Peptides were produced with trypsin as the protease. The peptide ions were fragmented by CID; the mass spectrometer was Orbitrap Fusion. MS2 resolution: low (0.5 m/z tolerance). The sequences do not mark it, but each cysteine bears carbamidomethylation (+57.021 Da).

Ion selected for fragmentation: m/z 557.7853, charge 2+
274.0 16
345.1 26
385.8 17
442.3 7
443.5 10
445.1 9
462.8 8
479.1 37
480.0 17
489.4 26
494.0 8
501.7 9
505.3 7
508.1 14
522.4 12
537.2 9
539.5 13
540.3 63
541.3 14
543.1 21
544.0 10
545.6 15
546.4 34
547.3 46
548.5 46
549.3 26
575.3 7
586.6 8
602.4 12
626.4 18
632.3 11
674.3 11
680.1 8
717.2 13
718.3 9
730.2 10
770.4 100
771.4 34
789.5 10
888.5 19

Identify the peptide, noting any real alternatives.
ASDAPALGEQR [0.99]

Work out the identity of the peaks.
  274.0 b3
  345.1 b4
  385.8 y7²⁺
  442.3 b5
  479.1 y9²⁺
  489.4 y4
  522.4 y10²⁺
  548.5 prec-H2O²⁺
  602.4 y5
  626.4 b7
  770.4 y7
  771.4 y7 13C

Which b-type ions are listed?
b3, b4, b5 and b7.

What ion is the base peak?
m/z 770.4 is due to y7, that is, the last 7 residues (PALGEQR), charge 1+.